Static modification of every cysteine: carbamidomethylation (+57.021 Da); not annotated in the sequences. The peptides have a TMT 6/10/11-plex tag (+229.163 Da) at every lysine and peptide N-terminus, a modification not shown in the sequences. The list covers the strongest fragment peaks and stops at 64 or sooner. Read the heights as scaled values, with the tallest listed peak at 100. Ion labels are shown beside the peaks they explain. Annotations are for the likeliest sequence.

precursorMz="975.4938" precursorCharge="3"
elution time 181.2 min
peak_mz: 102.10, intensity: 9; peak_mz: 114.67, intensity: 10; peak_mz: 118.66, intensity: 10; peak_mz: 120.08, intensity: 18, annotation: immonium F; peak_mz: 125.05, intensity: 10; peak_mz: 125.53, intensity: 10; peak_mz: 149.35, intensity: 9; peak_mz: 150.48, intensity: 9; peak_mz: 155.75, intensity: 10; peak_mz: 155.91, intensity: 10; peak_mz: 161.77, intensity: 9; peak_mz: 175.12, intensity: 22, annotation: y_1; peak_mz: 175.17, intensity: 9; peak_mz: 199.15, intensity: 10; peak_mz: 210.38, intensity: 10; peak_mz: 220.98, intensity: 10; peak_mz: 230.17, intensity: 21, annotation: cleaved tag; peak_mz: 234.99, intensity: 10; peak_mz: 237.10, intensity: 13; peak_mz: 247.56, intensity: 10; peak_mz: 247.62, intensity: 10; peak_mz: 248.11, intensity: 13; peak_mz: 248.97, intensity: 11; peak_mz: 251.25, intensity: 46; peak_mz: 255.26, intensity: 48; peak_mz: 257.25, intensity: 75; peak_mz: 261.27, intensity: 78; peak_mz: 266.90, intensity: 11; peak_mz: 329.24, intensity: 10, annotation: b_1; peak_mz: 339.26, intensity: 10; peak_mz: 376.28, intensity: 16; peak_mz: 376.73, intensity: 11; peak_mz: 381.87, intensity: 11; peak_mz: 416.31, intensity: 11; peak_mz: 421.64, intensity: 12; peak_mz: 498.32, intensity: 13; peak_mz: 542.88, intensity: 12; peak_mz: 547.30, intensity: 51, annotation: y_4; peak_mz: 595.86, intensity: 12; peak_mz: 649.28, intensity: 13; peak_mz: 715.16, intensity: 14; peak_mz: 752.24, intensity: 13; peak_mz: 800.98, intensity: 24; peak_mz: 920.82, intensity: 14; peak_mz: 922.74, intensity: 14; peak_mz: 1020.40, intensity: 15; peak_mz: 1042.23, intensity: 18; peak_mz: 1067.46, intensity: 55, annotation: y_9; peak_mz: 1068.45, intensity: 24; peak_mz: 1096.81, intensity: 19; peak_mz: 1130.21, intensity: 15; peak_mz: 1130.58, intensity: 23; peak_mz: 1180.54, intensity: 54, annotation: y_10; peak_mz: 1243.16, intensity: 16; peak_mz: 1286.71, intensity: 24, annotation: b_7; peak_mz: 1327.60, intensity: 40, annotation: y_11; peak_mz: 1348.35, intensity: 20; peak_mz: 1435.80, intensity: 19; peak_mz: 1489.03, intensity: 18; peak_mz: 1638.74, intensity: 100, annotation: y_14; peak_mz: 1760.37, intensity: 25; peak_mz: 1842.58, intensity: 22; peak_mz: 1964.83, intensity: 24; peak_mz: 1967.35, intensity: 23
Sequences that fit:
1. VKWSPDDPDVFLSCSADWSVR [0.90]
Calculated monoisotopic mass: 2923.4580 Da; Cleavages seen: 7 of 20; Order not shown by the fragments: K2-D7, P8-V10, S13-D17, W18-V20

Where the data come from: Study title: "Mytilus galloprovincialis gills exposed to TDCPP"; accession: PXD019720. The sample was prepared from Mytilus galloprovincialis. Conditions of this sample: run type: fraction series; material: gills; mixed conditions: control, solvent control (acetone) and TDCPP 10 µg/L at 7 and 28 days; extract: high pH reversed-phase peptide fraction; fraction: fraction 6. The protease here was trypsin. Data were collected on LTQ Orbitrap Elite.